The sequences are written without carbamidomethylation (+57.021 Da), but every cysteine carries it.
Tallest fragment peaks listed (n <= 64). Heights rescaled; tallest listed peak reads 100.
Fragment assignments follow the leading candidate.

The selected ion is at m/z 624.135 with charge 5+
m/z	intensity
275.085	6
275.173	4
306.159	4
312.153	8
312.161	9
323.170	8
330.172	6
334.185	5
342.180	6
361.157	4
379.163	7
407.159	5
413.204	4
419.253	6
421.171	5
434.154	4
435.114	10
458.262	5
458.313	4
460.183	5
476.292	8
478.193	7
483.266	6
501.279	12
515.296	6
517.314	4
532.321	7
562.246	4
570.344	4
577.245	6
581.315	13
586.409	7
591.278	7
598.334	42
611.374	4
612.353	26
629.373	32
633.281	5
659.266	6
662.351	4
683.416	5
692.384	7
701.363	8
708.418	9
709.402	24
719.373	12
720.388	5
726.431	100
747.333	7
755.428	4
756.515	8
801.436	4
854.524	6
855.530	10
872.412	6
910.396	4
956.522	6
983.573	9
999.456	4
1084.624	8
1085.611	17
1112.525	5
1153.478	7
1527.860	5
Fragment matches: 275.173 y2 +QK, 532.321 y4 +RT, 629.373 y5 +P, 726.431 y6 +P, 854.524 y7 +K, 983.573 y8 +E, 1084.624 y9 +T, 591.278 b6, 719.373 b7 +K, 515.296 y4-NH3, 611.374 y5-H2O, 612.353 y5-NH3, 708.418 y6-H2O, 709.402 y6-NH3, 419.253 y7-NH3++, 755.428 y13-NH3++, 701.363 b7-H2O, 407.159 internal GGEY, 421.171 internal GEYA, 434.154 internal LCC, 435.114 internal CCN, 458.262 internal KLSE, 476.292 internal YAKL, 483.266 internal PRTQ, 562.246 internal KLCC
Likeliest peptide: LGGEYAKLCCNPVKLSEITEKPPRTQK (confidence 90%)
Mods: only the fixed ones | Molecular formula: C135H226N38O42S2 | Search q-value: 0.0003 | Protein: NAD-dependent protein deacetylase sirtuin-1 (SIRT1, Q96EB6) | Species: Homo sapiens | Stretches of unproven order: L1-A6, L8-I18, R24-T25, Q26-K27

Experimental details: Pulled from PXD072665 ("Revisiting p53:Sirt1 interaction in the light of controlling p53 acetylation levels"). Taxon: Homo sapiens. Recombinant proteins cross-linked with DSBU (50-fold excess, 4 °C, 60 min) or incubated with NAD+; digested with trypsin/AspN or ArgC; nano-LC C18 120 min gradient; timsTOF Pro DDA-PASEF. Conditions of this sample: material: recombinant Sirt1; treatment: DSBU cross-linking; extract: AspN and trypsin digest. The protease here was trypsin.